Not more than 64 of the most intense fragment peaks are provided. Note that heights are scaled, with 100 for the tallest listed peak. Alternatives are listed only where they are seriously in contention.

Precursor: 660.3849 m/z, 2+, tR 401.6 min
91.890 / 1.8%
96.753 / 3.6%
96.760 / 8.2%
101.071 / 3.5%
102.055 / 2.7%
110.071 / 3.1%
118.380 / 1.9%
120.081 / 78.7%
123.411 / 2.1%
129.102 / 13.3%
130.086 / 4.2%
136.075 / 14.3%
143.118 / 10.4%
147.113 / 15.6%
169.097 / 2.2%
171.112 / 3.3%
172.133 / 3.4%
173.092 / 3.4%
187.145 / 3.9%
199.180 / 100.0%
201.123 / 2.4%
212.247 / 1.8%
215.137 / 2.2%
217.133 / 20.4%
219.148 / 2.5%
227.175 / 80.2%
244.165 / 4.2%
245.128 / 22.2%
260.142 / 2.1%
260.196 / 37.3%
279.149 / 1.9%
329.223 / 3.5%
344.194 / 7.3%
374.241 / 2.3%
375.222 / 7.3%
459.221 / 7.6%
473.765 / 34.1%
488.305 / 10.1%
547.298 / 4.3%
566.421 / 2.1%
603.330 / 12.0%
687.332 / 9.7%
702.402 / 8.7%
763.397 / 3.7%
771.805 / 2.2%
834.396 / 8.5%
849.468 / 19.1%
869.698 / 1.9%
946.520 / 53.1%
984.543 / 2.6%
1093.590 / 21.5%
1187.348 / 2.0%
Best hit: LIFPFVDLDLK (confidence 99%)
Chemical formula: C66H102N12O16
Calculated mass: 1318.7537 Da
Mass error: +1.2 ppm
Intensity explained: 84%
Measured neutral mass: 1318.755 Da
Order not shown by the fragments: none
Labelled peaks: [(199.180, "a2"), (227.175, "b2"), (120.081, "imm(F)"), (946.520, "y8"), (260.196, "y2"), (473.765, "y8(2+)"), (245.128, "int(FP)"), (1093.590, "y9"), (217.133, "int(FP-28)"), (849.468, "y7"), (147.113, "y1"), (129.102, "y1-18"), (603.330, "y5"), (488.305, "y4"), (687.332, "int(PFVDLD)"), (702.402, "y6"), (459.221, "int(PFVD)"), (375.222, "y3"), (344.194, "int(PFV)"), (547.298, "y9(2+)"), (130.086, "y1-17"), (374.241, "b3")]

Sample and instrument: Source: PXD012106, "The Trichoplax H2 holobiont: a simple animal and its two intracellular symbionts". organism=Trichoplax sp. H2. The sample: material: whole animals. Digestion enzyme: trypsin. Mass spectrometer Q Exactive, fragmentation HCD.